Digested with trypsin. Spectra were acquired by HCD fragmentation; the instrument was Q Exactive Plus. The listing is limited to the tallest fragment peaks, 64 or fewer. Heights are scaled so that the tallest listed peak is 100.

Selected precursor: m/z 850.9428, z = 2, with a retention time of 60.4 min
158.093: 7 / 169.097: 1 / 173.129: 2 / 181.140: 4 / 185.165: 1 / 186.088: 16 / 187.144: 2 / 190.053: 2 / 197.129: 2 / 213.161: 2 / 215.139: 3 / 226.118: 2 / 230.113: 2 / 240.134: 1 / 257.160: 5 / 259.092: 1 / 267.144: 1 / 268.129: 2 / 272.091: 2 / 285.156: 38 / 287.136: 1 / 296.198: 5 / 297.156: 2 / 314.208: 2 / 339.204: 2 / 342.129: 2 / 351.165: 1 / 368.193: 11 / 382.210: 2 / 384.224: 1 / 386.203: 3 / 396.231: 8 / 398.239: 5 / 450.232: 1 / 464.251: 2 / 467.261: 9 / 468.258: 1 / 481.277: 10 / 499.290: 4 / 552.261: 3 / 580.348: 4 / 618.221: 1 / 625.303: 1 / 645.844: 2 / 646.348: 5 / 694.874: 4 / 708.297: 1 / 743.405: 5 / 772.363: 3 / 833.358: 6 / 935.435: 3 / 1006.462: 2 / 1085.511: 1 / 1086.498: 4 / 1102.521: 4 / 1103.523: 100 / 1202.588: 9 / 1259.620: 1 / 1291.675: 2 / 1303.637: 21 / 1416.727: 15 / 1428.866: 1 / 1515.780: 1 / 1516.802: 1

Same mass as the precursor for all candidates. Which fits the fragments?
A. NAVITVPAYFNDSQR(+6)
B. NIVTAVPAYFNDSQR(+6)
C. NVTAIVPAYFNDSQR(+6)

A: NAVITVPAYFNDSQR(+6). Matched b and y ions per candidate: 16 for A, 10 for B and 11 for C.

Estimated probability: 99%
Annotation: 1103.523 is y9; 285.156 is b3; 1303.637 is y11; 186.088 is b2; 1416.727 is y12; 481.277 is b5-H2O; 1202.588 is y10; 396.231 is y3; 158.093 is a2; 257.160 is a3; 398.239 is b4; 296.198 is internal VIT-H2O; 1086.498 is y9-NH3; 580.348 is b6-H2O; 181.140 is y1; 499.290 is b5; 772.363 is y6; 935.435 is y7; 552.261 is y9^2; 215.139 is internal IT; 268.129 is b3-NH3; 1006.462 is y8; 187.144 is internal IT-CO; 213.161 is internal VI; 197.129 is internal VP; 314.208 is internal VIT; 1085.511 is y9-H2O; 267.144 is b3-H2O; 625.303 is y5; 185.165 is internal VI-CO; 1515.780 is y13; 708.297 is internal PAYFND; 169.097 is internal PA